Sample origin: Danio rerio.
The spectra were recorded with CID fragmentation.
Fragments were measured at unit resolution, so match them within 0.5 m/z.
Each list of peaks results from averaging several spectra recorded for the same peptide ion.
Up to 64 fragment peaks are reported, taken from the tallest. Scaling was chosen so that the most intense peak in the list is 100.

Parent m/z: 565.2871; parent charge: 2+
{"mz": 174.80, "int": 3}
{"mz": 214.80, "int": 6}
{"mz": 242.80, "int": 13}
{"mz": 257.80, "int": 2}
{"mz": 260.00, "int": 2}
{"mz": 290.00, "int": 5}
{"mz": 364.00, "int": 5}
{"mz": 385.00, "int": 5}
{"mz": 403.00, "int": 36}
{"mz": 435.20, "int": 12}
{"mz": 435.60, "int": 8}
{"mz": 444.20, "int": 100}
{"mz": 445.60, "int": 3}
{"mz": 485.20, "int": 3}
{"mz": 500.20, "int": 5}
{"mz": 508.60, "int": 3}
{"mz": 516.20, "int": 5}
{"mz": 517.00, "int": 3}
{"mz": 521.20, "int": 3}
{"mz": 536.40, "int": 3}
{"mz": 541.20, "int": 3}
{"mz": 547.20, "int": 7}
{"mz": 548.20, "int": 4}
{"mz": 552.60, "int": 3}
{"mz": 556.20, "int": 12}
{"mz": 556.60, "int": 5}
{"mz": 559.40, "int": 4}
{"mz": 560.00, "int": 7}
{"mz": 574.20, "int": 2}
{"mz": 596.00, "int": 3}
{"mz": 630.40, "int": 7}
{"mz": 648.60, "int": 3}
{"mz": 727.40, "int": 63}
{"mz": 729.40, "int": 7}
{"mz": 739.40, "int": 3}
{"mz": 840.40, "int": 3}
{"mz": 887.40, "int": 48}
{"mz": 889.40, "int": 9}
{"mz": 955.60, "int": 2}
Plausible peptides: {"LEC(cam)PNILDR": "very strong, 99%"}
Matched intensity: 74%
Backbone bonds with an ion: 6 of 8
Residues the ladder does not order: L1-E2
Marked peaks:
242.80	b(2)
290.00	y(2)
403.00	b(3) or y(3)
435.20	y(7)-H2O++
444.20	y(7)++
500.20	b(4)
516.20	y(4)
556.20	precursor-H2O++
630.40	y(5)
727.40	y(6)
840.40	b(7)
887.40	y(7)
955.60	b(8)